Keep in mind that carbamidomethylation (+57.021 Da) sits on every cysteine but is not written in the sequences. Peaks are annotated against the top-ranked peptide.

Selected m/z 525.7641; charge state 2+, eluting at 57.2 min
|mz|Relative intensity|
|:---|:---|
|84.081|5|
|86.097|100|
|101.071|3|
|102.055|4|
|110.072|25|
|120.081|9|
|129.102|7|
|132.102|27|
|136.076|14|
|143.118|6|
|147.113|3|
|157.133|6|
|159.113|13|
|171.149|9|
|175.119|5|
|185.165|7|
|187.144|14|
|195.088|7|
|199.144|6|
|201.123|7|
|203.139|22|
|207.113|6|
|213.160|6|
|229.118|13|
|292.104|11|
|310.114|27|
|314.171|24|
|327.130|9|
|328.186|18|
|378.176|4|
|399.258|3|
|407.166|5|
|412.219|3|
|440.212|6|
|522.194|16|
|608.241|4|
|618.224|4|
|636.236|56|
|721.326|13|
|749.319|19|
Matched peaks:
y1 +L	132.102
y2 +A	203.139
b2 +HG	195.088
b3 +D	310.114
b4 +P	407.166
b5 +D	522.194
b6 +N	636.236
b7 +I	749.319
b3-18	292.104
b6-18	618.224
a6	608.241
a7	721.326
internal IV-28	185.165
internal IV	213.160
internal PDN	327.130
internal PDNI	440.212
Imm-L/I	86.097
Imm-H	110.072
Ranking:
  HGDPDNIVAL (high)
Monoisotopic mass: 1049.5142 Da | Mass error: -0.5 ppm | Share of listed intensity explained: 66% | Bond coverage: 8 of 9 | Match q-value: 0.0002 | Source protein: Aminopeptidase Y (APE3, P37302) | Residues: 302-311 | Taxon: Saccharomyces cerevisiae | Neutral mass: 1049.514 Da | Order taken from the database: H1-G2

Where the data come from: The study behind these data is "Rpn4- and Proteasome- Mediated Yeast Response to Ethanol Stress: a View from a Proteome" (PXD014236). The biological material was derived from Saccharomyces cerevisiae. Sample details: medium: YPD. Proteins were subjected to digestion with trypsin. Data acquired on Q Exactive HF.